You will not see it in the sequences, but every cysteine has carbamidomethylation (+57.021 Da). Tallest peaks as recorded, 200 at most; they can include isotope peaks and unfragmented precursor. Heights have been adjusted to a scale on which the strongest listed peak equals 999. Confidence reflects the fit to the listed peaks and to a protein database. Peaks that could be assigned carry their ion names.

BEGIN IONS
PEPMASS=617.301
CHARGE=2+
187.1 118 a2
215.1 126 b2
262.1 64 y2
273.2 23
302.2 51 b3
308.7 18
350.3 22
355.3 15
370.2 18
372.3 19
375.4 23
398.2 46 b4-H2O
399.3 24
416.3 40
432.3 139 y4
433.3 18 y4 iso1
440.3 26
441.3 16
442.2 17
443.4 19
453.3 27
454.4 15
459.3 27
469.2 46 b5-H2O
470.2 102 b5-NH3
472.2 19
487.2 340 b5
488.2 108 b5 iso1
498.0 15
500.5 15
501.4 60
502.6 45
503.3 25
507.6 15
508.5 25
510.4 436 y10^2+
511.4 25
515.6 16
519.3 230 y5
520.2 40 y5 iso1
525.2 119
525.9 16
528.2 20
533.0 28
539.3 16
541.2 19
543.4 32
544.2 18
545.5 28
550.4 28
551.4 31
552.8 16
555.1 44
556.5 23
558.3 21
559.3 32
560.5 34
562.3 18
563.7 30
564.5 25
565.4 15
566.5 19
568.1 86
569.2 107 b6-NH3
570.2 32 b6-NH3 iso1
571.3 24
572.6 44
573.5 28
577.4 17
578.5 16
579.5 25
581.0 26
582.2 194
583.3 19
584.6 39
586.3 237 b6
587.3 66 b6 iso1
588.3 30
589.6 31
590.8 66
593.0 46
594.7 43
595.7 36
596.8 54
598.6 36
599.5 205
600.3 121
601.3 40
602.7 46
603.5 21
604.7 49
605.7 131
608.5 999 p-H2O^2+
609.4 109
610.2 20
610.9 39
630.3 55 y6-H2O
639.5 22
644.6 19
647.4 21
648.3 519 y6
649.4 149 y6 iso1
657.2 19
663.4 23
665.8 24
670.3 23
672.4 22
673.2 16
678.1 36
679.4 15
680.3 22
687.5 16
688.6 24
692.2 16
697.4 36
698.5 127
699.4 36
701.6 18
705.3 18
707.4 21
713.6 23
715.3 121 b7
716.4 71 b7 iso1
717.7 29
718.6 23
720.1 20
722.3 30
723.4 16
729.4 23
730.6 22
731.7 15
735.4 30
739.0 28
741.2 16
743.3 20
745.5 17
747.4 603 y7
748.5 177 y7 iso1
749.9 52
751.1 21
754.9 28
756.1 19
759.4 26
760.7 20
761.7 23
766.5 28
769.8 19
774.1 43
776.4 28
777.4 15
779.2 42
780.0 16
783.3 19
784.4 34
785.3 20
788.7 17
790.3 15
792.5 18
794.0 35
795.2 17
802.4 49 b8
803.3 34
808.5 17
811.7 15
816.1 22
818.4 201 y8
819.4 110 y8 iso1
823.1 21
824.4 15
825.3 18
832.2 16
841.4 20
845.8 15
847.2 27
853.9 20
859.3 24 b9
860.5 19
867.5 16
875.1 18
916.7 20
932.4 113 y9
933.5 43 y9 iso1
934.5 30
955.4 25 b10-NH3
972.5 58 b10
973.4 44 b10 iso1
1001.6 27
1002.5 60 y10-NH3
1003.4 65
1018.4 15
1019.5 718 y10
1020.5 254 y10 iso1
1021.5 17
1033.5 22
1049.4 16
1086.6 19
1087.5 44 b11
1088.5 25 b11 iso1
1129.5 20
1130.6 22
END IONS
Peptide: DVSNAVESGLDK (confident, 99%)
Modified residues: none | Calculated mass: 1232.5885 Da | Share of listed intensity explained: 58% | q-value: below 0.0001 | Measured neutral mass: 1232.587 Da

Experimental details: The origin of the sample is Magallana gigas. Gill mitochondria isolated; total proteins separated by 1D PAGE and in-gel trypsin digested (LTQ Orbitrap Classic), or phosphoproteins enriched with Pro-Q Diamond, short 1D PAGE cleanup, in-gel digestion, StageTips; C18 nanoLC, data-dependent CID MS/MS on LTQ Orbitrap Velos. Recorded for this sample: material: gill mitochondria; extract: phosphoprotein-enriched mitochondrial proteins. The digesting enzyme was trypsin. Fragments were measured at unit resolution, so match them within 0.5 m/z.